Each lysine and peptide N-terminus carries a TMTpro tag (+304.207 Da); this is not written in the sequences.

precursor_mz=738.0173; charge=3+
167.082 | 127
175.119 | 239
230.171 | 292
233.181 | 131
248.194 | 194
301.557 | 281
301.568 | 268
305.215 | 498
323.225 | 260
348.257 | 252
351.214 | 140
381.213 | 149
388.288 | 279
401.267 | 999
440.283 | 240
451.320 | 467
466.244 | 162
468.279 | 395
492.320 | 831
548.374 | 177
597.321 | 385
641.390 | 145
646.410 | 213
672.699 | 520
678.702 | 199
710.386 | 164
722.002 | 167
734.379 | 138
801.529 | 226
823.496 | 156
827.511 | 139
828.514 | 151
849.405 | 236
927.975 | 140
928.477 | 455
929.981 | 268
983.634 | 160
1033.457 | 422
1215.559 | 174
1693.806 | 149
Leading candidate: YEHDS[Phospho]DLS[Phospho]PPRK [99%]
PTMs: phosphorylation on S5 and phosphorylation on S8
Formula: C78[13C]14H146N20[15N]4O34P2
Precursor mass error: +1.9 ppm
Share of listed intensity explained: 47%
Bond coverage: 6 of 11
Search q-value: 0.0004
Observed mass: 2211.030 Da
Residues whose order the peaks leave open: S5-S8, P9-R11
What each peak is: 451.32: y1+; 801.53: y4+; 401.27: y4++; 468.28: b1+; 597.32: b2+; 734.38: b3+; 849.41: b4+; 983.63: y6-H3PO4+; 492.32: y6-H3PO4++; 1033.46: b6-H3PO4+; 440.28: a1+; 351.21: internal PPR; 305.22: whole tag

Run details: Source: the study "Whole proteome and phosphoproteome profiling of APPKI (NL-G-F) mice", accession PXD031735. The sample comes from Mus musculus. Sample conditions: material: brain. The peptides come from proteins digested with trypsin. Instrument: Q Exactive HF, HCD.